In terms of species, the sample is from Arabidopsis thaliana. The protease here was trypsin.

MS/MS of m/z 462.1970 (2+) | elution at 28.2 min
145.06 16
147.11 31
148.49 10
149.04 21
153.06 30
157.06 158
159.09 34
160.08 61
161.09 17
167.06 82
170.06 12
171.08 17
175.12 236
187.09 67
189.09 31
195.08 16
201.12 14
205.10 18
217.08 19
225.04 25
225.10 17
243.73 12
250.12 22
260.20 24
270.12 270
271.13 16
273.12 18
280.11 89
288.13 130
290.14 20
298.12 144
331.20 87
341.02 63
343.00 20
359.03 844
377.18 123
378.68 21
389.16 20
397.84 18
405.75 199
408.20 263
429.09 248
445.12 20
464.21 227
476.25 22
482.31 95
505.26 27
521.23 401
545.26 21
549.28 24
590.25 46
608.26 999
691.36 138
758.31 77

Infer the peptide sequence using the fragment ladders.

The precursor's neutral mass is 922.379 Da, given m/z 462.1970 and charge 2+.

The y series is read from the C-terminus and starts from water plus a proton (19.018):
y1 175.12: +156.10 = R
y2 290.14: +115.02 = D
y3 377.18: +87.04 = S
y4 464.21: +87.03 = S
y5 521.23: +57.02 = G
y6 608.26: +87.03 = S
The last y ion falls 315.13 short of MH+, which corresponds to perhaps E + W (order unknown)

Reading, N- to C-terminus: [gap 315.13]SGSSDR (unresolved stretches are given as masses).

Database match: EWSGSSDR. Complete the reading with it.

EW weighs 315.122, for the gap of 315.13.
Whole peptide: calculated 922.378 Da, measured 922.379.

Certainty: very high
Annotation: 175.12 [y1 +R], 290.14 [y2 +D], 377.18 [y3 +S], 464.21 [y4 +S], 521.23 [y5 +G], 608.26 [y6 +S], 273.12 [y2-NH3], 590.25 [y6-H2O], 389.16 [y7-NH3++], 298.12 [b2-H2O], 288.13 [a2], 145.06 [internal SG], 159.09 [imm W]